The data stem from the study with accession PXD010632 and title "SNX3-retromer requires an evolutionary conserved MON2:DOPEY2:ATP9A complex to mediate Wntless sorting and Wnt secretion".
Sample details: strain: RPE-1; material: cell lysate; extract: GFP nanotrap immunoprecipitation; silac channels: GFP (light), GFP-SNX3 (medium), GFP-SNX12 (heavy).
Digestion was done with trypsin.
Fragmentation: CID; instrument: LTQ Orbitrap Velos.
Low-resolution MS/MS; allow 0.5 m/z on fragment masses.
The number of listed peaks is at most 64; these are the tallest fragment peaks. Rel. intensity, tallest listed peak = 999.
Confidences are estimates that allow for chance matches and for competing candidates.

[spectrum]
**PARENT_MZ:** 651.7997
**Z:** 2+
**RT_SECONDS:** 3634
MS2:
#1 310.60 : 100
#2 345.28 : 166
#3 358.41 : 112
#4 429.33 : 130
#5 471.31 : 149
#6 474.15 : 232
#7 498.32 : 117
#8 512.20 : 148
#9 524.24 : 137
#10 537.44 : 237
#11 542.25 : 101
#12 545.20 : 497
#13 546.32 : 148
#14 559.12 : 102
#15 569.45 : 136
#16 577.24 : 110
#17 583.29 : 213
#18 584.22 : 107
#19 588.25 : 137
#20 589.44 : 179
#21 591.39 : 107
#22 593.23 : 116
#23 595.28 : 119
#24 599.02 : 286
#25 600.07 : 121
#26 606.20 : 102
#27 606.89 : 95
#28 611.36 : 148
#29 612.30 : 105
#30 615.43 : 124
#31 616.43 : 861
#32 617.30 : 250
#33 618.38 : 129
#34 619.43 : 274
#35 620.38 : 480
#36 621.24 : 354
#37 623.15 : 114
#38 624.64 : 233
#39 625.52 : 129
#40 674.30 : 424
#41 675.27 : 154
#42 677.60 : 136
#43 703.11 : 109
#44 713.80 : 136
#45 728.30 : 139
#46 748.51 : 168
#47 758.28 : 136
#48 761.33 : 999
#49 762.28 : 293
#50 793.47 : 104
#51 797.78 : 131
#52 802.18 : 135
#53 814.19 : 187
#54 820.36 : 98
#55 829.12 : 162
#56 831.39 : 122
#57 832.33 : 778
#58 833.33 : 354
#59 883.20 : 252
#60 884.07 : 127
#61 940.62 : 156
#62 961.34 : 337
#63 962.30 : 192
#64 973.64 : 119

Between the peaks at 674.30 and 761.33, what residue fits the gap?
The peaks are 87.03 apart, matching serine (S) with residue mass 87.03.

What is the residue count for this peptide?
Peptide length = 11 residues.

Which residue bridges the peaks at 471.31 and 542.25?
The residue mass of alanine (A) is 71.04, which matches the gap of 70.94.

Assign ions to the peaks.
345.28: y(2) +C[Carbamidomethyl]R[Label:13C(6)15N(4)], 474.15: y(3) +E, 545.20: y(4) +A, 674.30: y(5) +E, 761.33: y(6) +S, 832.33: y(7) +A, 961.34: y(8) +E, 595.28: y(10)++ +DI, 471.31: b(4), 542.25: b(5) +A, 758.28: b(7) +SE, 524.24: b(5)-H2O, 546.32: y(4) isotope, 675.27: y(5) isotope, 762.28: y(6) isotope, 833.33: y(7) isotope, 962.30: y(8) isotope

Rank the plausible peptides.
LDIEASEAEC[Carbamidomethyl]R[Label:13C(6)15N(4)] (0.99)

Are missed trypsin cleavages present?
None.

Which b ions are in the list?
b4, b5 and b7.

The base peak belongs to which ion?
The ion at m/z 761.33 is y(6), corresponding to the last 6 residues (SEAECR), charge 1+.